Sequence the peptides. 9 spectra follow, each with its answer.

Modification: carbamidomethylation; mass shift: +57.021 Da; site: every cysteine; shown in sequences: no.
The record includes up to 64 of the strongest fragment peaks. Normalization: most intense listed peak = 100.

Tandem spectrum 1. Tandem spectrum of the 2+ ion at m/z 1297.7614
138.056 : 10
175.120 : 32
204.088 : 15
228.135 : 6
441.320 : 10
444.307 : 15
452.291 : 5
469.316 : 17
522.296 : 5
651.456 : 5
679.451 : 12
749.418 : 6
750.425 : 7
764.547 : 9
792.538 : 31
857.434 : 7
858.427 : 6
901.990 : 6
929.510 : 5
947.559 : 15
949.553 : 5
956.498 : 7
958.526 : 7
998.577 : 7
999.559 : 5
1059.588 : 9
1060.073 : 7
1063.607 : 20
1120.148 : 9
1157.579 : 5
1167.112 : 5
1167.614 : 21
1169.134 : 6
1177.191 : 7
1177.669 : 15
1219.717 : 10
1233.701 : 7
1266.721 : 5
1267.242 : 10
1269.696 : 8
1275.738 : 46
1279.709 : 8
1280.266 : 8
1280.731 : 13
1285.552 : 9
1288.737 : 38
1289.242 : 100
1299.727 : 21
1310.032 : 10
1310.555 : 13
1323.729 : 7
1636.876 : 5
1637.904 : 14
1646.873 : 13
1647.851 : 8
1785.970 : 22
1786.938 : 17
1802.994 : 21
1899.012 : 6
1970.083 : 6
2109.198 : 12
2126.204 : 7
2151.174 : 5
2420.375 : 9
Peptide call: KLNLPILPTTTIGSFPQTVELRR (very likely)
Mods: none
Residues whose order the peaks leave open: L2-N3, P5-I6, P8-F15, P16-E20, L21-R22
Fragment annotation: {"175.120": "y1", "444.307": "y3", "998.577": "y8", "1802.994": "y16", "901.990": "y16^2", "958.526": "y17^2", "2126.204": "y19", "1063.607": "y19^2", "1120.148": "y20^2", "1233.701": "y22^2", "469.316": "b4", "679.451": "b6", "792.538": "b7", "2420.375": "b22", "1785.970": "y16-NH3", "1899.012": "y17-NH3", "2109.198": "y19-NH3", "452.291": "b4-NH3", "441.320": "a4", "651.456": "a6", "764.547": "a7", "1288.737": "precursor-H2O^2", "1289.242": "precursor-NH3^2", "228.135": "int. LN"}

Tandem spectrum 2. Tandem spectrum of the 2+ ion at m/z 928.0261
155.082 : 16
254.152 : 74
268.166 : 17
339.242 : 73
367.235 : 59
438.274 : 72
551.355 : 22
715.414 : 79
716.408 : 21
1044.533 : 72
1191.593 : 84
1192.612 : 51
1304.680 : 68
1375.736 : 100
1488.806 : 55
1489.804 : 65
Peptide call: IPGVIALFDVDGTLTAPR (very likely)
Mods: none
Residues whose order the peaks leave open: I1-G3, D9-D11, G12-R18
Fragment annotation: {"715.414": "y7", "1044.533": "y10", "1191.593": "y11", "1304.680": "y12", "1375.736": "y13", "1488.806": "y14", "268.166": "b3", "367.235": "b4", "551.355": "b6", "339.242": "a4", "155.082": "int. PG", "254.152": "int. PGV", "438.274": "int. PGVIA", "1489.804": "y14 isotope"}

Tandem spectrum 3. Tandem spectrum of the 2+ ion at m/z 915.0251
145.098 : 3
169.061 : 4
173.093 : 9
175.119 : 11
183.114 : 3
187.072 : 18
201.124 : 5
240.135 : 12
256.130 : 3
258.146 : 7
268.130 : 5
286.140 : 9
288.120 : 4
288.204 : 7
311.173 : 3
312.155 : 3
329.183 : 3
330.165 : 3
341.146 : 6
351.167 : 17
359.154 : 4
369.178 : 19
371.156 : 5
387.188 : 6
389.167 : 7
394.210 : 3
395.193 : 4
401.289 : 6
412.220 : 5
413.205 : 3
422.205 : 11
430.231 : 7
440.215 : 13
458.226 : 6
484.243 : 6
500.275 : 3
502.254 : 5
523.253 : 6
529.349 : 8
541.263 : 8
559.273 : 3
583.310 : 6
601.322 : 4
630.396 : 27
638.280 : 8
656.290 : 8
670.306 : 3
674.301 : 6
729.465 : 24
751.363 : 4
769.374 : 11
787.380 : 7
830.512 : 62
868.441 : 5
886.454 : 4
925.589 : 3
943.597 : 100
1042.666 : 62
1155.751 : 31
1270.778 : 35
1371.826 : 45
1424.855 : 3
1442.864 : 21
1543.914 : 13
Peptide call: EGVTATDLVLTVTQILR (near certain)
Mods: none
Residues whose order the peaks leave open: E1-G2
Fragment annotation: {"175.119": "y1", "288.204": "y2", "401.289": "y3", "529.349": "y4", "630.396": "y5", "729.465": "y6", "830.512": "y7", "943.597": "y8", "1042.666": "y9", "1155.751": "y10", "1270.778": "y11", "1371.826": "y12", "1442.864": "y13", "1543.914": "y14", "187.072": "b2", "286.140": "b3", "387.188": "b4", "458.226": "b5", "559.273": "b6", "674.301": "b7", "787.380": "b8", "886.454": "b9", "925.589": "y8-H2O", "1424.855": "y13-H2O", "169.061": "b2-H2O", "268.130": "b3-H2O", "369.178": "b4-H2O", "440.215": "b5-H2O", "541.263": "b6-H2O", "656.290": "b7-H2O", "769.374": "b8-H2O", "868.441": "b9-H2O", "258.146": "a3", "430.231": "a5", "145.098": "int. TA-CO", "173.093": "int. TA", "183.114": "int. VT-H2O", "201.124": "int. VT", "288.120": "int. ATD", "311.173": "int. VTQ-H2O", "312.155": "int. TDL-H2O", "329.183": "int. VTQ", "330.165": "int. TDL", "389.167": "int. TATD"}

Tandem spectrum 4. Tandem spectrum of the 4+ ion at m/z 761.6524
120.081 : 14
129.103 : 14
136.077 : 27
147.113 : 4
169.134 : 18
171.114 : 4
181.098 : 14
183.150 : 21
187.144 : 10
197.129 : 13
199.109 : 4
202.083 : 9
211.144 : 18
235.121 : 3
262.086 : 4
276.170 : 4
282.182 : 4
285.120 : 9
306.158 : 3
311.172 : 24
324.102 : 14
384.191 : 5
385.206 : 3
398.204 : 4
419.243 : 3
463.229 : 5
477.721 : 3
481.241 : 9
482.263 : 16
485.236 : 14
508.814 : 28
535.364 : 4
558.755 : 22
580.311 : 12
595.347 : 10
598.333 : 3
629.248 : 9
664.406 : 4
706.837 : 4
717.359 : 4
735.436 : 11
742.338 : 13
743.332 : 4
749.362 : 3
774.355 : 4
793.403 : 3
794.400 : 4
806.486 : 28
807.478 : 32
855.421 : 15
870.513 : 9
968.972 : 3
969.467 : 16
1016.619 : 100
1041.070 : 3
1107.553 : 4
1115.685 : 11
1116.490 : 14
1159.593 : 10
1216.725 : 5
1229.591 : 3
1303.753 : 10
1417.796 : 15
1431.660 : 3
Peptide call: YCPHALINM[Oxidation]ISNPVNSTVPIAAEIFKK (near certain)
Mods: oxidation on M9
Residues whose order the peaks leave open: Y1-C2, P3-A5, S11-N12, P13-V14, P19-I20, I24-K26
Fragment annotation: {"147.113": "y1", "535.364": "y4", "664.406": "y5", "735.436": "y6", "806.486": "y7", "1016.619": "y9", "508.814": "y9^2", "1115.685": "y10", "1216.725": "y11", "1303.753": "y12", "1417.796": "y13", "807.478": "y15^2", "324.102": "b2", "629.248": "b5", "742.338": "b6", "855.421": "b7", "969.467": "b8", "485.236": "b8^2", "1116.490": "b9", "558.755": "b9^2", "1229.591": "b10", "129.103": "y1-H2O", "706.837": "b12-H2O^2", "169.134": "int. PV-CO", "183.150": "int. PI-CO", "197.129": "int. PV", "202.083": "int. SN", "211.144": "int. PI", "235.121": "int. PH", "262.086": "int. NM[Oxidation]", "276.170": "int. FK", "282.182": "int. PIA", "306.158": "int. PHA", "311.172": "int. NPV", "398.204": "int. SNPV", "419.243": "int. PHAL", "482.263": "int. PIAAE", "595.347": "int. PIAAEI", "120.081": "immonium F", "136.077": "immonium Y"}

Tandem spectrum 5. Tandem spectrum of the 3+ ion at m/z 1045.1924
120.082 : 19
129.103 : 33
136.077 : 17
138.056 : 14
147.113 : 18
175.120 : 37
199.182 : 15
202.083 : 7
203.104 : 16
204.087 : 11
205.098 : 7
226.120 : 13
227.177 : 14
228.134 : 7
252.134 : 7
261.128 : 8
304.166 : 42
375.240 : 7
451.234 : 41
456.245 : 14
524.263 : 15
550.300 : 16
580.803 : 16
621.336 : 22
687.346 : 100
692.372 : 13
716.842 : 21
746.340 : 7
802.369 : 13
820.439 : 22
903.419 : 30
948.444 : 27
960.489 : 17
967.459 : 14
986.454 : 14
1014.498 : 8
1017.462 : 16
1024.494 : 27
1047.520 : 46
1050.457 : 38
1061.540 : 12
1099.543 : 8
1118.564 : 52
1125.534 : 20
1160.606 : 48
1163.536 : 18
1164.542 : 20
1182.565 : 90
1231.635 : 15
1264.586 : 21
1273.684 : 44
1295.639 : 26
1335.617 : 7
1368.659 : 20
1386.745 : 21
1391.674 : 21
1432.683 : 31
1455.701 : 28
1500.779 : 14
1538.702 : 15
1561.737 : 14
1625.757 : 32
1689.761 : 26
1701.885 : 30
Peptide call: ALREEGYEVILINSNPATIM[Oxidation]TDPETANR (near certain)
Mods: oxidation on M20
Residues whose order the peaks leave open: A1-E8, N13-N15, P23-N27
Fragment annotation: {"175.120": "y1", "687.346": "y6", "802.369": "y7", "903.419": "y8", "1050.457": "y9", "1163.536": "y10", "1264.586": "y11", "1335.617": "y12", "1432.683": "y13", "716.842": "y13^2", "948.444": "b8", "1047.520": "b9", "524.263": "b9^2", "1160.606": "b10", "580.803": "b10^2", "1273.684": "b11", "1386.745": "b12", "1701.885": "b15", "986.454": "y9-CH4SO", "1099.543": "y10-CH4SO", "199.182": "int. IL-CO", "202.083": "int. NS", "227.177": "int. IL", "228.134": "int. IN", "261.128": "int. IM[Oxidation]", "136.077": "immonium Y", "1164.542": "y10 isotope"}

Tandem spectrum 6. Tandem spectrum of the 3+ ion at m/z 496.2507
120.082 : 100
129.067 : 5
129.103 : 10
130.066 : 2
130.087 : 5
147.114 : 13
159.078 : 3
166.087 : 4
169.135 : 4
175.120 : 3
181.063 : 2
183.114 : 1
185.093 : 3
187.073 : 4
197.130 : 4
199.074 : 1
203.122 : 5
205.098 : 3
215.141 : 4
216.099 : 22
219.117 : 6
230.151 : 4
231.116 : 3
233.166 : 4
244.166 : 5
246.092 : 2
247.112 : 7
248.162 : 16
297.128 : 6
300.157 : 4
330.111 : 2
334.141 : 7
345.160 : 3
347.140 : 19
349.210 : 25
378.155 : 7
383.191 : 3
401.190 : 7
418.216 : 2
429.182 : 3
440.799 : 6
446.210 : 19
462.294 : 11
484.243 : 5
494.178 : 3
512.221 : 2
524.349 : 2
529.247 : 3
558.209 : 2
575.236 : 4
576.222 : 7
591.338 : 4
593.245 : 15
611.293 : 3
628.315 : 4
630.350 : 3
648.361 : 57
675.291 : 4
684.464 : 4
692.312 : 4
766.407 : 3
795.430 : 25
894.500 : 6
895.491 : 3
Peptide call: TNMVM[Oxidation]VFGEITTK (near certain)
Mods: oxidation on M5
Residues whose order the peaks leave open: T1-N2
Fragment annotation: {"147.114": "y1", "248.162": "y2", "349.210": "y3", "462.294": "y4", "591.338": "y5", "648.361": "y6", "795.430": "y7", "894.500": "y8", "216.099": "b2", "347.140": "b3", "446.210": "b4", "593.245": "b5", "692.312": "b6", "129.103": "y1-H2O", "130.087": "y1-NH3", "230.151": "y2-H2O", "630.350": "y6-H2O", "199.074": "b2-NH3", "330.111": "b3-NH3", "429.182": "b4-NH3", "529.247": "b5-CH4SO", "575.236": "b5-H2O", "576.222": "b5-NH3", "628.315": "b6-CH4SO", "675.291": "b6-NH3", "418.216": "a4", "159.078": "int. GE-CO", "187.073": "int. GE", "197.130": "int. IT-H2O", "203.122": "int. MV-CO", "205.098": "int. FG", "215.141": "int. IT", "219.117": "int. VM[Oxidation]-CO", "231.116": "int. MV", "246.092": "int. NM", "247.112": "int. VM[Oxidation]", "300.157": "int. GEI", "334.141": "int. FGE", "345.160": "int. NMV", "378.155": "int. MVM[Oxidation]", "120.082": "immonium F"}

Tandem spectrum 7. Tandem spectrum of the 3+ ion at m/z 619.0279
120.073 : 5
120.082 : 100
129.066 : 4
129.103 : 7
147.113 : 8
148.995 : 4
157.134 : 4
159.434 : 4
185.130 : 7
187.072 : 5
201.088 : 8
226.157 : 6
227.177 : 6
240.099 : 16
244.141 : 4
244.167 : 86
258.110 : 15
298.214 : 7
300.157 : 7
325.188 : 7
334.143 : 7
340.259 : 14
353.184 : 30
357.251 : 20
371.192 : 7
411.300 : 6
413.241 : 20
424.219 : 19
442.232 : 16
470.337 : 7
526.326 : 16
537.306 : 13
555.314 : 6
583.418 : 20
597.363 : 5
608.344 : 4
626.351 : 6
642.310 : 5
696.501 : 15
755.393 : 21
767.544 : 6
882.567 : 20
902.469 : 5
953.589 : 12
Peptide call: EQLAIAEFADALLIIPK (near certain)
Mods: none
Residues whose order the peaks leave open: E1-Q2
Fragment annotation: {"147.113": "y1", "244.167": "y2", "357.251": "y3", "470.337": "y4", "583.418": "y5", "696.501": "y6", "767.544": "y7", "882.567": "y8", "953.589": "y9", "258.110": "b2", "371.192": "b3", "442.232": "b4", "555.314": "b5", "626.351": "b6", "755.393": "b7", "902.469": "b8", "129.103": "y1-H2O", "226.157": "y2-H2O", "240.099": "b2-H2O", "353.184": "b3-H2O", "424.219": "b4-H2O", "537.306": "b5-H2O", "608.344": "b6-H2O", "157.134": "int. LA-CO", "185.130": "int. LA", "187.072": "int. AD", "201.088": "int. AE", "227.177": "int. LL", "298.214": "int. LAI", "300.157": "int. DAL", "334.143": "int. FAD", "340.259": "int. LLI", "411.300": "int. ALLI", "413.241": "int. DALL", "120.082": "immonium F"}

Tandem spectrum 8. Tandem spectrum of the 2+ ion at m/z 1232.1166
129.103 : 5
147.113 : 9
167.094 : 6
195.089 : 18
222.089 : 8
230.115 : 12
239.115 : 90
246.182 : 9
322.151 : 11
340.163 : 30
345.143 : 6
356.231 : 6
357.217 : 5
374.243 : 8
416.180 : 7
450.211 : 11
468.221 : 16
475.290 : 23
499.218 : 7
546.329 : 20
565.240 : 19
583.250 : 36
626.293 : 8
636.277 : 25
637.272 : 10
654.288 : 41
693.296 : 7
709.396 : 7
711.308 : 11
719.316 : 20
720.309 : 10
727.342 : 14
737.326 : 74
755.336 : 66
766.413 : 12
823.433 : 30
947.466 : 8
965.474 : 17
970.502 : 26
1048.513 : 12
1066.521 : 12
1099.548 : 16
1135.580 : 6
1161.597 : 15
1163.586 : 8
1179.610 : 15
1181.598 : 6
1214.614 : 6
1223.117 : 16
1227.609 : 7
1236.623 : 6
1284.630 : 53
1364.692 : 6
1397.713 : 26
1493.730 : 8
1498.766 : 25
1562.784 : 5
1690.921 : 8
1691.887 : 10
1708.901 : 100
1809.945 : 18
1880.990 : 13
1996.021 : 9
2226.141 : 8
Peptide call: THTQDATPLTLGQEFGGYATQVK (near certain)
Mods: none
Residues whose order the peaks leave open: P8-L9
Fragment annotation: {"147.113": "y1", "246.182": "y2", "374.243": "y3", "475.290": "y4", "546.329": "y5", "709.396": "y6", "766.413": "y7", "823.433": "y8", "970.502": "y9", "1099.548": "y10", "1227.609": "y11", "1284.630": "y12", "1397.713": "y13", "1498.766": "y14", "1708.901": "y16", "1809.945": "y17", "1880.990": "y18", "1996.021": "y19", "1181.598": "y22^2", "239.115": "b2", "340.163": "b3", "468.221": "b4", "583.250": "b5", "654.288": "b6", "755.336": "b7", "965.474": "b9", "1066.521": "b10", "1179.610": "b11", "1236.623": "b12", "1364.692": "b13", "1493.730": "b14", "129.103": "y1-H2O", "356.231": "y3-H2O", "357.217": "y3-NH3", "1691.887": "y16-NH3", "322.151": "b3-H2O", "450.211": "b4-H2O", "565.240": "b5-H2O", "636.277": "b6-H2O", "737.326": "b7-H2O", "947.466": "b9-H2O", "1048.513": "b10-H2O", "1161.597": "b11-H2O", "626.293": "a6", "727.342": "a7", "1223.117": "precursor-H2O^2", "230.115": "int. TQ", "345.143": "int. TQD", "416.180": "int. TQDA"}

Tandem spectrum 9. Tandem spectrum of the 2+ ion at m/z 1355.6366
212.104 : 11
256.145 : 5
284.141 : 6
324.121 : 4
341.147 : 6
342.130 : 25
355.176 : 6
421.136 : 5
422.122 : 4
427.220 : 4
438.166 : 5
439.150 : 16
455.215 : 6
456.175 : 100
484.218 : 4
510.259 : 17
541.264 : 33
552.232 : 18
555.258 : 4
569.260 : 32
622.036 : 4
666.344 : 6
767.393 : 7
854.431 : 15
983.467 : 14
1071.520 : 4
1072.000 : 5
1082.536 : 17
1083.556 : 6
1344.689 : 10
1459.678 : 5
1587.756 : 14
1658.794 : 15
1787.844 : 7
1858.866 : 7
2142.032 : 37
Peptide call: NPEDIPWAEAGADYVVESTGVFTDK (near certain)
Mods: none
Residues whose order the peaks leave open: N1-P2, P6-W7, G11-A12, Y14-V15, G20-V21, F22-K25
Fragment annotation: {"510.259": "y4", "666.344": "y6", "767.393": "y7", "854.431": "y8", "983.467": "y9", "1082.536": "y10", "1344.689": "y12", "1459.678": "y13", "1587.756": "y15", "1658.794": "y16", "1787.844": "y17", "1858.866": "y18", "2142.032": "y20", "1071.520": "y20^2", "212.104": "b2", "341.147": "b3", "456.175": "b4", "569.260": "b5", "324.121": "b3-NH3", "438.166": "b4-H2O", "439.150": "b4-NH3", "552.232": "b5-NH3", "541.264": "a5", "256.145": "int. PW-CO", "284.141": "int. PW", "342.130": "int. PED", "355.176": "int. PWA", "455.215": "int. PEDI", "484.218": "int. PWAE", "555.258": "int. PWAEA"}

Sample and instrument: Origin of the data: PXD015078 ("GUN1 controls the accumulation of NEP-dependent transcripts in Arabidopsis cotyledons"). The sample under study is from Arabidopsis thaliana. The digesting enzyme was trypsin. Data were collected on Q Exactive.